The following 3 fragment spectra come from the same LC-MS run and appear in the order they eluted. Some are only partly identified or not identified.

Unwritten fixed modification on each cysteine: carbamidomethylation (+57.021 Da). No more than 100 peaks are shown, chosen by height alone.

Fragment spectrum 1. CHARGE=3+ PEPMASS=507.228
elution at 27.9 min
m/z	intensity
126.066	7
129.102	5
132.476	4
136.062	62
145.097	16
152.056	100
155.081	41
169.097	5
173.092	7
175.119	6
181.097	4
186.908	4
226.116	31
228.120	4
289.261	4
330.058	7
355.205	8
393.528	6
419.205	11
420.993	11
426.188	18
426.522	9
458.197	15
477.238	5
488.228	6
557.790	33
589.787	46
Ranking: none found

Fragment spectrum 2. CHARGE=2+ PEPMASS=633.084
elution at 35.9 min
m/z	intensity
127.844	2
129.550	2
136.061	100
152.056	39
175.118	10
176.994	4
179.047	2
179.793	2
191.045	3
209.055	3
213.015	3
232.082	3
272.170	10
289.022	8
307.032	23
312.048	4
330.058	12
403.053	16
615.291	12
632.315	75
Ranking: unknown

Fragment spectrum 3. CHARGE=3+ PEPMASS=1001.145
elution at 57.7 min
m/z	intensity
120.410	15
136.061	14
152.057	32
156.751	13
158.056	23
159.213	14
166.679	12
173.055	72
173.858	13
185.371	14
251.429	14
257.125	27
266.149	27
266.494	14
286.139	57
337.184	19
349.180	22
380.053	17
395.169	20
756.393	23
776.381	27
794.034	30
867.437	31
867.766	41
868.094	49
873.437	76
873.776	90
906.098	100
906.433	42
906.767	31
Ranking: none found

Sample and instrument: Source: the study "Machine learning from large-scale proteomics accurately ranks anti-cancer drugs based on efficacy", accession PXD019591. The sample under study is from Homo sapiens. The sample: material: cancer cell line. enzyme=trypsin. Which instrument? Q Exactive Plus.